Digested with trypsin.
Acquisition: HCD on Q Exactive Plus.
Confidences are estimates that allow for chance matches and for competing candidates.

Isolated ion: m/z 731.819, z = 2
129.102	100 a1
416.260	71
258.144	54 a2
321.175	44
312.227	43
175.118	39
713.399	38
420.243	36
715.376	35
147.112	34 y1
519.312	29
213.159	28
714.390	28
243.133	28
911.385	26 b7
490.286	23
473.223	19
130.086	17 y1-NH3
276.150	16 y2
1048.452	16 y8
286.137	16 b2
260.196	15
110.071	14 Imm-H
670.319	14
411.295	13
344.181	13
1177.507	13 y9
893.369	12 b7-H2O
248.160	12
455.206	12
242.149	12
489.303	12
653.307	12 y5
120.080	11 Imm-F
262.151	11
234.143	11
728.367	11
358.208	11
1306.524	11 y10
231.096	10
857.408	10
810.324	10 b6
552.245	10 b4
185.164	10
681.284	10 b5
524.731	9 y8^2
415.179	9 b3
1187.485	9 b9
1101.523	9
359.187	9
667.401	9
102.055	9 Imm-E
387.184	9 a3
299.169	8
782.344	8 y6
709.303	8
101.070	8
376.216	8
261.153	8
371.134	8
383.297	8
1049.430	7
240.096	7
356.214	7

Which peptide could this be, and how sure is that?
(cam)-VEEHEETFEEK
Confidence in the match: 0.85
Close rivals: nothing close

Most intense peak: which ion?
The identity of the m/z 129.102 peak is a1: the first residue (V), charge 1+, minus CO.